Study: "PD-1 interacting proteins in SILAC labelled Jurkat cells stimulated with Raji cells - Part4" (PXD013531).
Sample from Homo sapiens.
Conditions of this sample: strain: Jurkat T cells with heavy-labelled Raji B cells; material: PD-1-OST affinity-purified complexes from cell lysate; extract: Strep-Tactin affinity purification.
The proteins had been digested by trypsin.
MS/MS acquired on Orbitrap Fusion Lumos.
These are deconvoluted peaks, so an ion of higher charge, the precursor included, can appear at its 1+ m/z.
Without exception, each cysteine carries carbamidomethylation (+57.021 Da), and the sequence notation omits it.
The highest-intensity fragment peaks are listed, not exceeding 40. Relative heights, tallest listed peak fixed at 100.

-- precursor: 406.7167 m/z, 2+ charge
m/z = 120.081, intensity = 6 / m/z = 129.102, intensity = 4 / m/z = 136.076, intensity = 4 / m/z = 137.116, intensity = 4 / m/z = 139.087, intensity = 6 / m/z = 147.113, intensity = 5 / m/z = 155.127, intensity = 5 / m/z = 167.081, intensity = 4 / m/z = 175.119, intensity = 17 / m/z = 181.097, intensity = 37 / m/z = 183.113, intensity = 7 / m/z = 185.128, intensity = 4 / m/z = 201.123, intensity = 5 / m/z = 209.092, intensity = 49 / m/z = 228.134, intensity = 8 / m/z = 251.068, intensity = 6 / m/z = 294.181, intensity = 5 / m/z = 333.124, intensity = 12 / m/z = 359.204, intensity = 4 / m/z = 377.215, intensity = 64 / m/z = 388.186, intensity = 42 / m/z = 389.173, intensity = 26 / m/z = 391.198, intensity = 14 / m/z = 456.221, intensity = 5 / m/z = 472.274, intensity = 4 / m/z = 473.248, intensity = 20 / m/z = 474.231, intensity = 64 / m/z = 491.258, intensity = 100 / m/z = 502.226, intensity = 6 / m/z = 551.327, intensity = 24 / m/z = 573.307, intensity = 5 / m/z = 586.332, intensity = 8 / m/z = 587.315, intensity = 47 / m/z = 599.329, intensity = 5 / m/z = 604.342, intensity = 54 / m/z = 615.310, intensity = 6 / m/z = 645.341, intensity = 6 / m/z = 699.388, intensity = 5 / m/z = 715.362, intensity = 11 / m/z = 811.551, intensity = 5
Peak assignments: 175.119 [y1+]; 181.097 [a2+]; 209.092 [b2+]; 228.134 [int(LN)]; 294.181 [a3+]; 359.204 [y3-H2O+]; 377.215 [y3+]; 473.248 [y4-H2O+]; 474.231 [y4-NH3+]; 491.258 [y4+]; 586.332 [y5-H2O+]; 587.315 [y5-NH3+]; 604.342 [y5+]
Candidate peptides:
#1 [-17.0265]-QPLNTTR, probability 95%
Mods: cyclisation to pyroglutamate on the N-terminus
Formula: C34H57N11O12
Calculated monoisotopic mass: 811.4188 Da
Intensity explained: 67%
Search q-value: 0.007
Source protein: Tyrosine-protein phosphatase non-receptor type 11 (PTPN11, Q06124)
Stretches of unproven order: Q1-P2